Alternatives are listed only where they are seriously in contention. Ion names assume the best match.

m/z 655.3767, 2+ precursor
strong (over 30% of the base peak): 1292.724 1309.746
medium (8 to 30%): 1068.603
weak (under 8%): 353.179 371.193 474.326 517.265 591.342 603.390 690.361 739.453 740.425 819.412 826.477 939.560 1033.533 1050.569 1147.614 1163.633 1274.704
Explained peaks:
1309.746 → prec
1068.603 → y8
826.477 → y6
739.453 → y5
939.560 → y7
371.193 → b3
591.342 → y9²⁺
1050.569 → b8
474.326 → y3
819.412 → b7-NH3
1163.633 → b9
690.361 → b6-H2O
353.179 → b3-H2O
1033.533 → b8-NH3
517.265 → b8-NH3²⁺
Matches: {"QLEISHQK[hydroxyisobutyryl]LK": 0.90}
Theoretical neutral mass: 1308.7402 Da
Matched intensity: 62%
Bond coverage: 8 of 9
Observed mass: 1308.739 Da
Residues whose order the peaks leave open: H6-Q7

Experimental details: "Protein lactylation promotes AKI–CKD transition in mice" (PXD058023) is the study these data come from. organism=Mus musculus. Enzyme used for proteolysis: trypsin. MS instrument: timsTOF Pro. Peaks come from MaxQuant's processed lists, in which most multiply charged fragments are given as 1+.